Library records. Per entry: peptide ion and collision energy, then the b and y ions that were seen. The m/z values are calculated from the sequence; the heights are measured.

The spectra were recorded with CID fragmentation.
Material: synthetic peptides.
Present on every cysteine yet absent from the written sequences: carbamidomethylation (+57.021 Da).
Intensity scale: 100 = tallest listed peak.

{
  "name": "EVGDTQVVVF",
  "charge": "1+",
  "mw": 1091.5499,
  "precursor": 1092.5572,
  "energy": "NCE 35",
  "x": [502.214, 630.273, 729.341, 828.410, 864.446, 927.478],
  "relInt": [8, 15, 46, 100, 4, 62],
  "label": ["b5", "b6", "b7", "b8", "y8", "b9"]
}

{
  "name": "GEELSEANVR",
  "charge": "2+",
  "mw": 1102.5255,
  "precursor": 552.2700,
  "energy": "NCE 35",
  "x": [175.119, 187.071, 274.187, 316.114, 338.175, 388.230, 394.717, 429.198, 459.267, 516.230, 523.759, 588.310, 645.273, 675.342, 716.310, 788.426, 830.353, 917.469, 929.421],
  "relInt": [5, 18, 13, 28, 2, 26, 1, 34, 71, 22, 2, 40, 18, 100, 13, 29, 7, 13, 9],
  "label": ["y1", "b2", "y2", "b3", "y6²⁺", "y3", "y7²⁺", "b4", "y4", "b5", "y9²⁺", "y5", "b6", "y6", "b7", "y7", "b8", "y8", "b9"]
}

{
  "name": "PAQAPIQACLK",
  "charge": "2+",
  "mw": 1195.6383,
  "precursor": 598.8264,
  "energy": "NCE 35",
  "x": [297.156, 368.193, 415.234, 420.228, 491.265, 514.781, 550.300, 578.330, 619.323, 706.388, 732.407, 777.425, 829.460, 900.497, 937.456, 1028.556, 1050.540, 1099.593],
  "relInt": [23, 28, 7, 3, 8, 11, 4, 3, 6, 3, 2, 2, 100, 36, 2, 11, 3, 3],
  "label": ["b3", "b4", "y7²⁺", "y3", "y4", "y9²⁺", "y10²⁺", "b6", "y5", "b7", "y6", "b8", "y7", "y8", "b9", "y9", "b10", "y10"]
}

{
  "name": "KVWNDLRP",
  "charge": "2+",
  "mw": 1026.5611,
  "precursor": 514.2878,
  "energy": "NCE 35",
  "x": [228.171, 272.172, 378.706, 385.256, 400.706, 414.250, 450.240, 456.756, 500.283, 528.293, 614.326, 643.320, 756.404, 800.405, 899.473, 912.505],
  "relInt": [4, 5, 1, 100, 4, 4, 2, 37, 10, 2, 11, 74, 2, 54, 34, 3],
  "label": ["b2", "y2", "b6²⁺", "y3", "y6²⁺", "b3", "y7²⁺", "b7²⁺", "y4", "b4", "y5", "b5", "b6", "y6", "y7", "b7"]
}

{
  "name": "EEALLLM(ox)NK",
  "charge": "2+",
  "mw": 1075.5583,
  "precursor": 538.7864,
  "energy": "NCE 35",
  "x": [259.092, 261.156, 330.130, 374.225, 408.191, 409.744, 443.214, 521.275, 556.298, 634.359, 669.382, 747.443, 816.417, 818.480],
  "relInt": [4, 6, 4, 3, 39, 6, 6, 100, 7, 88, 7, 12, 2, 13],
  "label": ["b2", "y2", "b3", "y6²⁺", "y3", "y7²⁺", "b4", "y4", "b5", "y5", "b6", "y6", "b7", "y7"]
}

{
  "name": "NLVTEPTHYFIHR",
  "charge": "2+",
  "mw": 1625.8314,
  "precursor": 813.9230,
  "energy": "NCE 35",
  "x": [312.178, 327.203, 425.262, 428.250, 436.730, 535.780, 557.293, 572.330, 600.301, 650.825, 700.359, 726.867, 735.394, 755.393, 756.902, 872.453, 892.452, 973.500, 1055.516, 1070.553, 1199.596, 1202.584, 1300.643, 1315.668, 1399.712, 1452.727],
  "relInt": [7, 14, 5, 3, 2, 12, 3, 11, 3, 27, 40, 1, 14, 2, 9, 8, 5, 3, 7, 100, 13, 5, 37, 8, 5, 7],
  "label": ["y2", "b3", "y3", "b4", "y6²⁺", "y8²⁺", "b5", "y4", "y9²⁺", "y10²⁺", "y11²⁺", "b12²⁺", "y5", "b7", "y12²⁺", "y6", "b8", "y7", "b9", "y8", "y9", "b10", "y10", "b11", "y11", "b12"]
}

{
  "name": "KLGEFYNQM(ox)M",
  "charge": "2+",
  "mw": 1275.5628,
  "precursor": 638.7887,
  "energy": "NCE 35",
  "x": [242.186, 297.094, 299.208, 425.152, 428.250, 490.745, 539.195, 564.263, 575.319, 702.259, 738.382, 849.327, 852.425, 978.370, 980.484, 1035.391, 1127.519],
  "relInt": [4, 29, 3, 13, 30, 10, 38, 100, 34, 24, 53, 33, 28, 3, 48, 10, 10],
  "label": ["b2", "y2", "b3", "y3", "b4", "b8²⁺", "y4", "b9²⁺", "b5", "y5", "b6", "y6", "b7", "y7", "b8", "y8", "b9"]
}

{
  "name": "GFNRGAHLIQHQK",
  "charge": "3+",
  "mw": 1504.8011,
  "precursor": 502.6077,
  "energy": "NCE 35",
  "x": [147.113, 205.097, 206.619, 275.171, 319.140, 327.190, 370.683, 383.732, 412.230, 427.225, 452.262, 475.241, 483.767, 487.780, 516.291, 532.263, 540.289, 547.796, 594.341, 603.300, 616.326, 651.363, 653.373, 680.355, 740.359, 766.457, 853.443, 966.527, 1094.585],
  "relInt": [2, 1, 1, 10, 1, 5, 79, 20, 13, 87, 14, 18, 81, 10, 2, 1, 32, 32, 10, 11, 90, 12, 56, 100, 21, 31, 5, 6, 7],
  "label": ["y1", "b2", "y3²⁺", "y2", "b3", "y5²⁺", "b7²⁺", "y6²⁺", "y3", "b8²⁺", "y7²⁺", "b4", "b9²⁺", "y8²⁺", "y9²⁺", "b5", "y4", "b10²⁺", "y10²⁺", "b6", "b11²⁺", "y11²⁺", "y5", "b12²⁺", "b7", "y6", "b8", "b9", "b10"]
}

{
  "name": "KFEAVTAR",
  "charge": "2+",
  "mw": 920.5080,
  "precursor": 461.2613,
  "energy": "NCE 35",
  "x": [175.119, 246.156, 259.158, 276.171, 347.204, 397.214, 405.213, 446.272, 476.250, 517.309, 575.319, 646.352, 747.404, 793.420],
  "relInt": [4, 2, 8, 10, 11, 2, 5, 13, 3, 32, 4, 69, 2, 100],
  "label": ["y1", "y2", "y5²⁺", "b2", "y3", "y7²⁺", "b3", "y4", "b4", "y5", "b5", "y6", "b7", "y7"]
}

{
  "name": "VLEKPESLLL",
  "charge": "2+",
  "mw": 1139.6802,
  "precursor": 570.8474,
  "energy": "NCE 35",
  "x": [213.160, 245.186, 342.202, 448.758, 470.297, 505.300, 521.313, 671.397, 696.393, 783.425, 799.492, 896.509, 928.535, 1009.593],
  "relInt": [11, 12, 5, 20, 7, 100, 2, 5, 2, 5, 7, 64, 25, 18],
  "label": ["b2", "y2", "b3", "b8²⁺", "b4", "b9²⁺", "y9²⁺", "y6", "b6", "b7", "y7", "b8", "y8", "b9"]
}

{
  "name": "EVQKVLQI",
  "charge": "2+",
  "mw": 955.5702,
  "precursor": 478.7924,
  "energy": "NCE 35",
  "x": [229.118, 243.140, 260.160, 349.216, 357.177, 364.737, 373.245, 413.245, 414.271, 472.313, 584.340, 600.408, 697.424, 728.466, 825.483, 827.535],
  "relInt": [7, 30, 78, 7, 7, 11, 30, 89, 26, 7, 11, 26, 26, 22, 37, 100],
  "label": ["b2", "b4²⁺", "y2", "b6²⁺", "b3", "y6²⁺", "y3", "b7²⁺", "y7²⁺", "y4", "b5", "y5", "b6", "y6", "b7", "y7"]
}

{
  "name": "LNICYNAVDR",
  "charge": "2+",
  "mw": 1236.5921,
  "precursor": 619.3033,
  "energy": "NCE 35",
  "x": [175.119, 228.134, 290.146, 341.218, 389.214, 449.198, 460.251, 501.249, 505.740, 562.761, 574.294, 664.312, 737.358, 778.355, 849.392, 897.388, 948.461, 1010.472, 1063.488, 1124.515],
  "relInt": [1, 36, 14, 20, 16, 4, 19, 11, 56, 8, 44, 9, 72, 4, 4, 100, 7, 65, 5, 3],
  "label": ["y1", "b2", "y2", "b3", "y3", "y7²⁺", "y4", "b4", "y8²⁺", "y9²⁺", "y5", "b5", "y6", "b6", "b7", "y7", "b8", "y8", "b9", "y9"]
}

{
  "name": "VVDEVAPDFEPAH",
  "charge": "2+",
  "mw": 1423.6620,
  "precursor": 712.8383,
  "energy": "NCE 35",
  "x": [227.114, 314.171, 324.167, 443.214, 453.209, 542.282, 600.278, 613.319, 812.357, 825.399, 883.394, 972.467, 982.463, 1101.510, 1111.505, 1198.563, 1226.532, 1269.600],
  "relInt": [3, 3, 7, 17, 4, 23, 4, 51, 100, 1, 74, 7, 12, 9, 3, 7, 9, 25],
  "label": ["y2", "b3", "y3", "b4", "y4", "b5", "y5", "b6", "y7", "b8", "y8", "b9", "y9", "b10", "y10", "b11", "y11", "b12"]
}